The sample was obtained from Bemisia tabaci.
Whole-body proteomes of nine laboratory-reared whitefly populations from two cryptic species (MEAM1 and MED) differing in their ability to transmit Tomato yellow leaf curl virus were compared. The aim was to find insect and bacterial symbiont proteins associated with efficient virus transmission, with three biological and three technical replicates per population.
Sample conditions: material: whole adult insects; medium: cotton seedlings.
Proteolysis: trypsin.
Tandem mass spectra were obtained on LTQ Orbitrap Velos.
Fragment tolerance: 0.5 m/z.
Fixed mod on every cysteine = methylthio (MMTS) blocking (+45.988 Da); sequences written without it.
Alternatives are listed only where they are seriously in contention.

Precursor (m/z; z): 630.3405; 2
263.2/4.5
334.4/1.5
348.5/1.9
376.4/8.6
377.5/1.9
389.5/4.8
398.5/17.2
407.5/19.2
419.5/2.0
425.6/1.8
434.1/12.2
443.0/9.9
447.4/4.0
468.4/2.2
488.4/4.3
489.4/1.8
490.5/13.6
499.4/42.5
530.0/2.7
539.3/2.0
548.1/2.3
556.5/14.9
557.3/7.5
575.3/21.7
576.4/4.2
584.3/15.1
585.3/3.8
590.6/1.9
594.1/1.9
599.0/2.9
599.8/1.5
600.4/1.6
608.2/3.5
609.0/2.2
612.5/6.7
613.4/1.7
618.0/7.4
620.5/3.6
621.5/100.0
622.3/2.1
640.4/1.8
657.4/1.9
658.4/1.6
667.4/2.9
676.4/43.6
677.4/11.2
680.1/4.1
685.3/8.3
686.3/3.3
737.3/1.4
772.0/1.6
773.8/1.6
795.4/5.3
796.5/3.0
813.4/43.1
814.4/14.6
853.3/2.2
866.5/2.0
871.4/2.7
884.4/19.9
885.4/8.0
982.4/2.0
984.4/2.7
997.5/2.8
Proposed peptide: FDIAHTSVLTR
Confidence: firm, 99%
Modified residues: none; Formula: C56H90N16O17; Precursor mass error: -0.4 ppm; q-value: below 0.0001; Protein: Phosphoglycerate mutase (BEMITA_LOCUS7325, A0A7S5HG58); Measured neutral mass: 1258.666 Da
Fragment assignments:
621.5	precursor-H2O²⁺
676.4	y6
813.4	y7
499.4	y9²⁺
575.3	y5
884.4	y8
407.5	y7²⁺
584.3	b5
814.4	y7 M+1
490.5	y9-H2O²⁺
677.4	y6 M+1
443.0	y8²⁺
376.4	b3
685.3	b6
885.4	y8 M+1
795.4	y7-H2O
263.2	b2
488.4	y4
576.4	y5 M+1
585.3	b5 M+1
686.3	b6 M+1
667.4	b6-H2O
997.5	y9
984.4	b9
871.4	b8
853.3	b8-H2O
377.5	b3 M+1
489.4	y4 M+1